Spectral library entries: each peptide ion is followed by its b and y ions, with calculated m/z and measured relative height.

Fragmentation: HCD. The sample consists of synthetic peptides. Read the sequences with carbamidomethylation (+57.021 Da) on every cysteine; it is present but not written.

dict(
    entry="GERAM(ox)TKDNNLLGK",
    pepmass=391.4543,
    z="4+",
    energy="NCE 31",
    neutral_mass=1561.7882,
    mz_array=[147.113, 159.113, 172.090, 187.071, 204.134, 215.655, 281.126, 317.218, 343.172, 395.697, 414.210, 430.302, 453.211, 510.232, 561.245, 567.254, 623.796, 662.293, 790.388, 905.415],
    intensity_array=[0.370, 0.030, 0.020, 0.030, 1.000, 0.030, 0.030, 0.840, 0.090, 0.020, 0.050, 0.080, 0.070, 0.250, 0.120, 0.360, 0.020, 0.120, 0.030, 0.020],
    ann=["y1", "y3²⁺", "b3²⁺", "b2", "y2", "y4²⁺", "b5²⁺", "y3", "b3", "b7²⁺", "b4", "y4", "b8²⁺", "b9²⁺", "b5", "b10²⁺", "b11²⁺", "b6", "b7", "b8"]
)

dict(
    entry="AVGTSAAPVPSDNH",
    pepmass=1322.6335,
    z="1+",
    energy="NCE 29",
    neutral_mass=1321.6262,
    mz_array=[156.077, 270.120, 329.182, 385.147, 472.179, 487.251, 558.288, 569.231, 655.341, 668.300, 754.409, 765.353, 836.390, 907.427, 994.459, 1053.521, 1095.506, 1152.528, 1167.564],
    intensity_array=[0.020, 0.050, 0.020, 0.020, 0.010, 0.030, 0.070, 1.000, 0.030, 0.020, 0.090, 0.510, 0.140, 0.050, 0.060, 0.020, 0.020, 0.080, 0.030],
    ann=["y1", "y2", "b4", "y3", "y4", "b6", "b7", "y5", "b8", "y6", "b9", "y7", "y8", "y9", "y10", "b12", "y11", "y12", "b13"]
)

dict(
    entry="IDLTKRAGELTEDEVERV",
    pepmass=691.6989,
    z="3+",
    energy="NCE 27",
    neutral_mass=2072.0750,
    mz_array=[118.086, 229.118, 274.187, 342.202, 399.745, 403.230, 443.250, 492.777, 502.298, 549.319, 599.843, 631.341, 664.364, 721.878, 746.368, 751.876, 786.399, 815.923, 866.447, 875.411, 922.989, 976.458, 980.503, 984.547],
    intensity_array=[0.089, 0.679, 0.054, 0.179, 0.054, 0.143, 0.054, 0.089, 0.179, 0.161, 0.071, 0.286, 0.196, 0.268, 0.482, 0.143, 0.071, 0.322, 1.000, 0.375, 1.000, 0.447, 0.250, 0.125],
    ann=["y1", "b2", "y2", "b3", "b7²⁺", "y3", "b4", "b9²⁺", "y4", "b10²⁺", "b11²⁺", "y5", "b12²⁺", "b13²⁺", "y6", "y13²⁺", "b14²⁺", "y14²⁺", "y15²⁺", "y7", "y16²⁺", "y8", "y17²⁺", "b9"]
)

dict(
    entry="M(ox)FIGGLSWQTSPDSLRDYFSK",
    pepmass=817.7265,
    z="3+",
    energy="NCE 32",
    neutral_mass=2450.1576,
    mz_array=[147.113, 234.145, 295.111, 381.213, 408.195, 465.217, 508.264, 522.238, 544.277, 614.304, 635.322, 657.820, 659.304, 708.344, 722.354, 772.373, 815.405, 865.413, 908.929, 928.489, 965.471, 993.981, 1015.521, 1022.492, 1079.034, 1130.548, 1152.568, 1227.600, 1314.632, 1415.680, 1543.739, 1729.818, 1816.850],
    intensity_array=[0.186, 0.373, 0.983, 0.153, 0.966, 0.051, 0.068, 0.051, 0.220, 0.203, 0.068, 0.119, 0.068, 0.119, 0.017, 0.254, 0.102, 0.254, 0.356, 0.034, 0.102, 0.136, 0.339, 1.000, 0.441, 0.085, 0.068, 0.712, 0.407, 0.542, 0.203, 0.051, 0.051],
    ann=["y1", "y2", "b2", "y3", "b3", "b4", "y8²⁺", "b5", "y4", "y10²⁺", "b6", "y11²⁺", "y5", "y12²⁺", "b7", "y13²⁺", "y6", "y14²⁺", "y15²⁺", "y7", "y16²⁺", "y17²⁺", "y8", "y18²⁺", "y19²⁺", "y9", "y20²⁺", "y10", "y11", "y12", "y13", "y14", "y15"]
)

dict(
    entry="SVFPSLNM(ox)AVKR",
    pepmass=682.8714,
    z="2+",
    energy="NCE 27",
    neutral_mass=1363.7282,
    mz_array=[175.119, 187.108, 303.214, 334.176, 402.282, 467.761, 516.287, 589.821, 620.355, 734.398, 847.482, 934.514, 1031.567, 1178.635],
    intensity_array=[0.040, 0.190, 0.020, 0.080, 0.010, 0.020, 1.000, 0.720, 0.020, 0.070, 0.030, 0.090, 0.560, 0.070],
    ann=["y1", "b2", "y2", "b3", "y3", "y8²⁺", "y9²⁺", "y10²⁺", "y5", "y6", "y7", "y8", "y9", "y10"]
)

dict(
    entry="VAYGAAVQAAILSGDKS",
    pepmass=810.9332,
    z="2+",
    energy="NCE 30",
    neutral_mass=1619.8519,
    mz_array=[171.113, 234.145, 334.176, 349.172, 391.198, 406.193, 462.235, 493.225, 533.272, 606.309, 632.340, 719.393, 725.880, 760.399, 790.430, 831.436, 861.468, 902.473, 989.526, 1088.595, 1159.632, 1230.669, 1287.690, 1450.754],
    intensity_array=[0.488, 0.125, 0.100, 0.050, 0.188, 0.288, 0.387, 0.763, 0.550, 0.725, 0.125, 0.350, 0.075, 0.075, 0.525, 0.112, 0.688, 0.125, 1.000, 0.850, 0.675, 0.238, 0.575, 0.125],
    ann=["b2", "y2", "b3", "y3", "b4", "y4", "b5", "y5", "b6", "y6", "b7", "y7", "y15²⁺", "b8", "y8", "b9", "y9", "b10", "y10", "y11", "y12", "y13", "y14", "y15"]
)